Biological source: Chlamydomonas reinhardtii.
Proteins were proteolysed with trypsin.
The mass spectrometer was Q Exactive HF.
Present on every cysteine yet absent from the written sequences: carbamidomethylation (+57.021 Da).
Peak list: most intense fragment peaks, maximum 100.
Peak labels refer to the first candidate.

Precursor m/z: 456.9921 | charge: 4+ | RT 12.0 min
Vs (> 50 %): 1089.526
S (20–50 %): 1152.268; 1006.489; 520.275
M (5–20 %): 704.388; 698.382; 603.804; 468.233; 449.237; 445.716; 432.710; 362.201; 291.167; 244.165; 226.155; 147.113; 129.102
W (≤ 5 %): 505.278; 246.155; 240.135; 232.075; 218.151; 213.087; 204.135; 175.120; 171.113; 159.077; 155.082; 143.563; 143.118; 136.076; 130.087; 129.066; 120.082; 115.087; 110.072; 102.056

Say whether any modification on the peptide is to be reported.
The answer is no.

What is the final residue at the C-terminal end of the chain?
Lysine, i.e. K.

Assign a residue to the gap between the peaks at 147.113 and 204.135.
Subtraction gives 57.022, which matches the residue mass of glycine (G) (57.021).

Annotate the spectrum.
147.11 (y1); 204.14 (y2); 291.17 (y3); 362.20 (y4); 449.24 (y5); 520.28 (y6); 704.39 (b6); 432.71 (b7 2+); 468.23 (b8 2+); 1006.49 (b9); 603.80 (b11 2+); 129.10 (y1-H2O); 130.09 (y1-NH3); 1089.53 (b10-H2O); 143.12 (internal-VA-CO); 159.08 (internal-AS); 171.11 (internal-VA); 232.08 (internal-CA); 102.06 (E immonium); 110.07 (H immonium)

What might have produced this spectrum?
LAERPHCAATVVASASGK
How sure: 99%

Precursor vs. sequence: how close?
Taking 456.9901 as the calculated m/z, the error equals +4.4 ppm.